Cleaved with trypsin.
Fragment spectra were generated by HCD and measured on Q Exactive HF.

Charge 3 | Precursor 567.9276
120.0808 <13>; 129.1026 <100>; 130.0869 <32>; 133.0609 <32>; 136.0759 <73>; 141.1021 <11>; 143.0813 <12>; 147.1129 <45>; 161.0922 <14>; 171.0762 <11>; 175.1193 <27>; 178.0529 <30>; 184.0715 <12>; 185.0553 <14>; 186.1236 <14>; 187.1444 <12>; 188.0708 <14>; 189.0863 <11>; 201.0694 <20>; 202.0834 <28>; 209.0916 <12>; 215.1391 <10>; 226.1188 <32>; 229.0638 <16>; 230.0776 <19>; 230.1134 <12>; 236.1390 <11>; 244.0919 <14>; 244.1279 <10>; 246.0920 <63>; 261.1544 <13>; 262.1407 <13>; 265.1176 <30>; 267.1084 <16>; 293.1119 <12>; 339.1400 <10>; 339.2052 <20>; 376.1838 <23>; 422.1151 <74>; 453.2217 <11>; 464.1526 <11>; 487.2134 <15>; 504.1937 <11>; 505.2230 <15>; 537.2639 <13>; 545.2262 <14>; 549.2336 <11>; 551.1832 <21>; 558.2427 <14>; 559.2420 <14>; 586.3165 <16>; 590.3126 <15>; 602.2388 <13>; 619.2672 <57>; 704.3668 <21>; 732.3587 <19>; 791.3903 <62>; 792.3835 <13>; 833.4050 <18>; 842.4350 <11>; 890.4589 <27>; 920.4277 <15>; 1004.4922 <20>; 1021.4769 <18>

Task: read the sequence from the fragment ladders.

The precursor ion (m/z 567.9276, charge 3+) has a neutral mass of 1700.761 Da.

In the y series, reading runs from the C-terminus and begins at water plus a proton (19.018):
y1 147.1129: +128.0951 = K
y2 262.1407: +115.0278 = D
y3 376.1838: +114.0431 = N
y4 505.2230: +129.0392 = E
y5 619.2672: +114.0442 = N
y6 732.3587: +113.0915 = L/I
y7 833.4050: +101.0463 = T
y8 920.4277: +87.0227 = S
y9 1021.4769: +101.0492 = T
Subtracting the last y ion from MH+: 680.29 = a stretch that the mass alone does not identify

These singly charged ions give only part of the sequence: <gap 680.29>TSTLNENDK. L is written for L/I.

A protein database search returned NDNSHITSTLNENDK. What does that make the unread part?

680.29 Da is NDNSHI, whose residues add up to 680.288.
Calculated mass 1700.760 Da; observed 1700.761 Da.

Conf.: confident, 99%
Assignments:
| m/z | ion |
|---|---|
| 129.1026 | y1-H2O+ |
| 130.0869 | y1-NH3+ |
| 147.1129 | y1+ |
| 202.0834 | a2+ |
| 230.0776 | b2+ |
| 244.1279 | y2-H2O+ |
| 262.1407 | y2+ |
| 339.1400 | internal NSH |
| 376.1838 | y3+ |
| 487.2134 | y4-H2O+ |
| 505.2230 | y4+ |
| 551.1832 | b5-NH3+ |
| 602.2388 | y5-NH3+ |
| 619.2672 | y5+ |
| 732.3587 | y6+ |
| 833.4050 | y7+ |
| 920.4277 | y8+ |
| 1021.4769 | y9+ |